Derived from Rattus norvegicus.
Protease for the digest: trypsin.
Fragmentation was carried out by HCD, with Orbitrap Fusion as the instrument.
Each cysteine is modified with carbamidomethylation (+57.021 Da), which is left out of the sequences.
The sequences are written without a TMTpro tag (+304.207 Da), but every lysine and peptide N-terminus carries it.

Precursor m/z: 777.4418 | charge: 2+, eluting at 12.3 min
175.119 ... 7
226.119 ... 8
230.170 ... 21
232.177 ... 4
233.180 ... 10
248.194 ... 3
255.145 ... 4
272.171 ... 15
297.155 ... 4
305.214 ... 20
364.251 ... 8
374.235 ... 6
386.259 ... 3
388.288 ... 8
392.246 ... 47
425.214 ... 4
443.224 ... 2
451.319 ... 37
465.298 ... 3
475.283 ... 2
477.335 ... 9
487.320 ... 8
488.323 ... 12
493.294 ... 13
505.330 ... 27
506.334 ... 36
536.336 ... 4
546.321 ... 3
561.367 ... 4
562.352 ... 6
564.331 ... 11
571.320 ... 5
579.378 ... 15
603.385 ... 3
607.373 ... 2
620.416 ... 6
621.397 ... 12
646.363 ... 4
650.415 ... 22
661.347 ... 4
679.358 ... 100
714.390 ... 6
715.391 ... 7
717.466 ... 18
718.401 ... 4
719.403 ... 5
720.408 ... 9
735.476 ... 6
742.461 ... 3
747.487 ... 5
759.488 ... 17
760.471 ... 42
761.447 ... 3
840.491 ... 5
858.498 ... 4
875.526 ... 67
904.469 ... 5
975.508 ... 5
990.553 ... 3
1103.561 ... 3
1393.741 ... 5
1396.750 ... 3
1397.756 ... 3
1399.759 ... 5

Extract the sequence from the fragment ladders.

From precursor m/z 777.4418 and charge 2+, the neutral mass comes to 1552.869 Da.

Here is the y series, read from the C-terminus and starting from water plus a proton (19.018):
y1 451.319: +432.301 = K(+304.21)
y2 579.378: +128.059 = Q
y3 650.415: +71.037 = A
y5 875.526: +225.111 = a gap that may be P + Q (this step gives no order)
y6 990.553: +115.027 = D
Beyond the last y ion, up to the whole peptide (MH+): 563.32 = a gap that may be C(+57.02) + V, or M + Q, after taking off the terminal +304.21 (this step gives no order)

Reading the b ions from the N-terminus, with a proton (1.007) as the start:
b1 392.246: +391.239 = S with the terminal +304.21
b2 493.294: +101.048 = T
b3 564.331: +71.037 = A
b4 679.358: +115.027 = D
b6 904.469: +225.111 = a gap that may be P + Q (this step gives no order)
b7 975.508: +71.039 = A
b8 1103.561: +128.053 = Q
Last b ion to MH+ minus water: 432.30 = K(+304.21)

Partial sequence: STAD{225.111}AQK.

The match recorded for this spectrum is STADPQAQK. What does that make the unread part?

Gap 225.111 -> PQ (225.111)
Peptide mass: 1552.871 Da (calculated).

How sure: 99%
What each peak is:
226.119: int. PQ
297.155: int. PQA
305.214: tag ion
364.251: a1
392.246: b1
425.214: int. PQAQ
451.319: y1
465.298: a2
475.283: b2-H2O
493.294: b2
536.336: a3
546.321: b3-H2O
561.367: y2-H2O
562.352: y2-NH3
564.331: b3
579.378: y2
650.415: y3
661.347: b4-H2O
679.358: b4
761.447: y4-NH3
858.498: y5-NH3
875.526: y5
904.469: b6
975.508: b7
990.553: y6
1103.561: b8